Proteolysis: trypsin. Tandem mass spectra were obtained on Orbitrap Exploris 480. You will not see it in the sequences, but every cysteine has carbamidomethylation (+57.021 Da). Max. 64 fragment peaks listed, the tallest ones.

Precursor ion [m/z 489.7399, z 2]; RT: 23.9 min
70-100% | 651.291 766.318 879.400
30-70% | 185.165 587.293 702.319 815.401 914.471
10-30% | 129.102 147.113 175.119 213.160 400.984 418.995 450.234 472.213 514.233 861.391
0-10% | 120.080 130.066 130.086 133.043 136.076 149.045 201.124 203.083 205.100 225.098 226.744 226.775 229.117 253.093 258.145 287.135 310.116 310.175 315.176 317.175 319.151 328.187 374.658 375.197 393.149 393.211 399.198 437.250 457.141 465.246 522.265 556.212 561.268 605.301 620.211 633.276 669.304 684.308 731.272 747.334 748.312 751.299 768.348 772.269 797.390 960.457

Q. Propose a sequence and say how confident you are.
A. {"VLDHGM[Oxidation]YK": "99%"}

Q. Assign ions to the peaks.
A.
y1-H2O	129.10
y1-NH3	130.09
Y immonium	136.08
y1	147.11
a2	185.17
int(LD-CO)	201.12
b2	213.16
int(DH-CO)	225.10
int(LD)	229.12
int(DH)	253.09
int(DHG)	310.12
y2	310.18
b3	328.19
y6-H2O++	374.66
y3-CH4SO	393.21
a4	437.25
y4-CH4SO	450.23
b4	465.25
y4	514.23
b5	522.27
y5-CH4SO	587.29
b6-CH4SO	605.30
y5	651.29
b6	669.30
y6-CH4SO	702.32
y6-H2O	748.31
y6	766.32
y7-CH4SO	815.40
y7-H2O	861.39
y7	879.40

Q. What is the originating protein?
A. Snake venom metalloproteinase (A0A1L8D633, Bothrops atrox), residues 207 to 214 (not unique: other genes encoding it, 5).

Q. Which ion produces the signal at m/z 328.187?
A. The ion observed at m/z 328.187 is b3. It represents the first 3 residues (VLD), charge 1+.

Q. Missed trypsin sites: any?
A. The peptide contains none.

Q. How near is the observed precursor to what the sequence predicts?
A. From the calculated m/z, 489.7393, an error of +1.2 ppm follows.